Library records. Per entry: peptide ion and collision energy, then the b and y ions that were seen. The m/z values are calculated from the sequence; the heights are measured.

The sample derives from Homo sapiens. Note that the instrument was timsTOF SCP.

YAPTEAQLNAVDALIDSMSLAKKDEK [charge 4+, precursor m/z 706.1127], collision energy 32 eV
433.208   704 b4 / 519.277   605 y4 / 562.251   563 b5 /
626.316   872 y11^2+ / 633.288   584 b6 / 682.858   837 y12^2+ /
718.409   429 y6 / 739.400   767 y13^2+ / 761.346   338 b7 /
774.919   661 y14^2+ / 831.493   148 y7 / 832.432   781 y15^2+ /
874.430   697 b8 / 881.966   739 y16^2+ / 917.485   999 y17^2+ /
918.525   408 y8 / 974.506   570 y18^2+ / 1059.510   309 b10 /
1364.709   267 y12

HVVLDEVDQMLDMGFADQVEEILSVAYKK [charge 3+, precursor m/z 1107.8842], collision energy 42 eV
336.203   999 b3 / 449.287   563 b4 / 509.308   598 y4 /
640.321   905 b11^2+ / 808.493   546 y7 / 870.464   529 y15^2+ /
907.452   598 b8 / 1022.009   461 y18^2+ / 1022.461   615 b18^2+

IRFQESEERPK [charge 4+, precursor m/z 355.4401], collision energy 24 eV
209.134   175 b3^2+ / 244.166   654 y2 / 270.192   405 b2 /
400.267   580 y3 / 417.261   433 b3 / 529.309   502 y4 /
545.319   354 b4 / 658.352   617 y5 / 674.362   350 b5 /
745.384   999 y6 / 874.427   244 y7

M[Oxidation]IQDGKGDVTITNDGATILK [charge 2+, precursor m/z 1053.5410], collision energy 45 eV
389.185   772 b3 / 504.212   553 b4 / 561.234   999 b5 /
602.387   613 y6 / 717.414   681 y7 / 746.350   469 b7 /
831.457   454 y8 / 861.377   507 b8 / 932.505   666 y9 /
960.445   394 b9

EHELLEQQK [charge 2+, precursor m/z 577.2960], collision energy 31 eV
267.109   423 b2 / 396.151   490 b3 / 403.230   219 y3 /
509.235   999 b4 / 532.273   375 y4 / 622.320   557 b5 /
645.357   761 y5 / 751.362   256 b6 / 758.441   308 y6 /
879.421   394 b7 / 887.483   642 y7 / 1007.479   33 b8 /
1024.542   200 y8

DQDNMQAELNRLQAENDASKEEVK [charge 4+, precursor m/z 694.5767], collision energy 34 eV
244.093   481 b2 / 246.181   999 y2 / 359.120   683 b3 /
360.200   747 y6^2+ / 395.719   676 y7^2+ / 453.232   726 y8^2+ /
473.163   172 b4 / 504.266   633 y4 / 510.254   740 y9^2+ /
604.203   920 b5 / 610.294   575 y11^2+ / 719.393   532 y6 /
790.430   439 y7 / 865.937   474 y15^2+ / 922.479   819 y16^2+ /
1019.500   489 y9 / 1022.519   568 y18^2+ / 1086.548   489 y19^2+ /
1148.543   395 y10 / 1219.580   410 y11

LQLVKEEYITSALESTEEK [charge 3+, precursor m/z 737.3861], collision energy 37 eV
242.150   565 b2 / 276.155   392 y2 / 355.234   539 b3 /
405.198   434 y3 / 418.206   999 y7^2+ / 454.302   497 b4 /
497.240   340 y9^2+ / 506.246   356 y4 / 547.764   434 y10^2+ /
593.278   398 y5 / 604.306   800 y11^2+ / 609.342   628 b10^2+ /
711.440   335 b6 / 722.320   905 y6 / 750.359   345 y13^2+ /
835.404   502 y7 / 840.483   115 b7 / 906.441   696 y8 /
928.462   486 y16^2+ / 993.474   403 y9 / 1003.546   371 b8 /
1094.521   466 y10 / 1116.630   141 b9 / 1207.605   282 y11

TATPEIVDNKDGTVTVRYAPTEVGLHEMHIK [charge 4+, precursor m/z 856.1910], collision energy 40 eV
274.140   896 b3 / 397.256   999 y3 / 500.235   103 b5 /
528.296   818 y4 / 532.289   973 y9^2+ / 657.339   405 y5 /
771.886   431 b15^2+ / 794.398   551 y6 / 1180.092   413 b22^2+ /
1184.579   448 b11

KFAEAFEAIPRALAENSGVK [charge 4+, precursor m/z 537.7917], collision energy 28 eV
476.250   187 b4 / 504.278   624 y5 / 547.287   687 b5 /
571.320   687 y11^2+ / 627.862   804 y12^2+ / 633.320   336 y6 /
663.380   663 y13^2+ / 694.356   734 b6 / 758.420   999 b14^2+ /
801.436   468 y15^2+ / 823.398   523 b7

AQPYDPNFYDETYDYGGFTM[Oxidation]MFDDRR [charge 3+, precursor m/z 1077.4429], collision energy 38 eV
297.156   655 b3 / 460.219   629 b4 / 575.246   517 b5 /
786.342   431 b7 / 933.410   586 b8 / 1087.466   723 y8 /
1211.500   336 b10 / 1386.055   999 y22^2+

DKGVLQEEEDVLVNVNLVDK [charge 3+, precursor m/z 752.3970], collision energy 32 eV
361.208   485 y3 / 400.219   790 b4 / 507.303   999 y9^2+ /
513.303   209 b5 / 556.837   495 y10^2+ / 588.335   561 y5 /
687.404   419 y6 / 770.404   723 b7 / 784.894   828 b14^2+ /
801.446   542 y7 / 900.515   495 y8 / 947.991   580 b17^2+ /
1013.599   638 y9 / 1143.516   295 b10 / 1242.585   285 b11

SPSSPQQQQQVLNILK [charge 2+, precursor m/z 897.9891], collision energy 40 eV
359.156   768 b4 / 373.281   999 y3 / 487.324   851 y4 /
584.267   527 b6 / 600.408   583 y5 / 699.476   592 y6 /
712.326   435 b7 / 827.535   555 y7 / 840.385   712 b8 /
955.594   629 y8 / 968.443   601 b9 / 1211.711   870 y10